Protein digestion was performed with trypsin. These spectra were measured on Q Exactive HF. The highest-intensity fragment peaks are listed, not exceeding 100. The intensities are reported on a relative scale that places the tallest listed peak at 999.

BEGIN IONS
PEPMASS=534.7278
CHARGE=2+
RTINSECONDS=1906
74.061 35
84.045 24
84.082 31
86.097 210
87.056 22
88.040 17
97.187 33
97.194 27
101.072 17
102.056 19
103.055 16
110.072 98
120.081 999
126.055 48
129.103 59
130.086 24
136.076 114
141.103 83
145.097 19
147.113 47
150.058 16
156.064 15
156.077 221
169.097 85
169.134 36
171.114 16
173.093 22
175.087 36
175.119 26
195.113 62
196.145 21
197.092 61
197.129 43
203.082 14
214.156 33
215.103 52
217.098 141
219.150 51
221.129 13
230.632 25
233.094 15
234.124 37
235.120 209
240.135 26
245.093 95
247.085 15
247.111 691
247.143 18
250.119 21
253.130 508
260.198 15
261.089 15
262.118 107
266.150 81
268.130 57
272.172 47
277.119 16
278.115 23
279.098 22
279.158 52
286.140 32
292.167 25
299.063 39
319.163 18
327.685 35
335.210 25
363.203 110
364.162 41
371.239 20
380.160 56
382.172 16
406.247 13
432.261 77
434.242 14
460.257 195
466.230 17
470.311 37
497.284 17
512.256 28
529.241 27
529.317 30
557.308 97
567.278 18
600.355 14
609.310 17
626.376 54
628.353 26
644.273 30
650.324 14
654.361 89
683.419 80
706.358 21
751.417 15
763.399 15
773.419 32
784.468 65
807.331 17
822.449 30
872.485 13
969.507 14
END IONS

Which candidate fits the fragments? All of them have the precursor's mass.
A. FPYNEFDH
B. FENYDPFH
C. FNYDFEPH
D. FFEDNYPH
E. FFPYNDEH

C

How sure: very high
Marked peaks: immonium E-H2O (84.045), immonium N (87.056), immonium D (88.040), immonium E (102.056), immonium H (110.072), immonium F (120.081), immonium Y (136.076), y1 (156.077), a2 (234.124), y2-H2O (235.120), b2-NH3 (245.093), y2 (253.130), b2 (262.118), y3-H2O (364.162), y3 (382.172), y4 (529.241), y5 (644.273), y6 (807.331)